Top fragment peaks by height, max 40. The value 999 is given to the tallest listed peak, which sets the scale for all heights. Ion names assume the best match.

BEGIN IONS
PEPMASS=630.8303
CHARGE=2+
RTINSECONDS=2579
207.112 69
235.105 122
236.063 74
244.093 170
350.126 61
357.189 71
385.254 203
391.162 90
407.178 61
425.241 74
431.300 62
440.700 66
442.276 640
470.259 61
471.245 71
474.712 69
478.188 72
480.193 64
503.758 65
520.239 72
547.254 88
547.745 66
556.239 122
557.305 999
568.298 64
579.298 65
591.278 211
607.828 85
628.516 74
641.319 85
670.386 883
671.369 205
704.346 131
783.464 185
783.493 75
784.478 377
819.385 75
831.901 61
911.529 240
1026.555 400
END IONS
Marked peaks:
- 385.25: y3
- 670.39: y6
- 783.46: y7
- 591.28: b5
- 391.16: internal M[Oxidation]DK
Potential peptides:
* SM[Oxidation]DKISPTLPR, high, 90%
Mods: oxidation on M2
Elemental formula: C53H93N15O18S
Error: -6.6 ppm
Matched intensity: 23%
Bonds covered: 3 of 10
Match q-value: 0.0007
Protein: Monofunctional biosynthetic peptidoglycan transglycosylase (B7Z12_09780, A0A258D776)
Position in protein: 4-14
Taxon: Caulobacter vibrioides
Observed mass: 1259.646 Da
Stretches of unproven order: S1-K4, S6-T8, L9-R11

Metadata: Species sampled: Caulobacter vibrioides NA1000. Proteolytic enzyme: trypsin. Instrument | timsTOF Pro.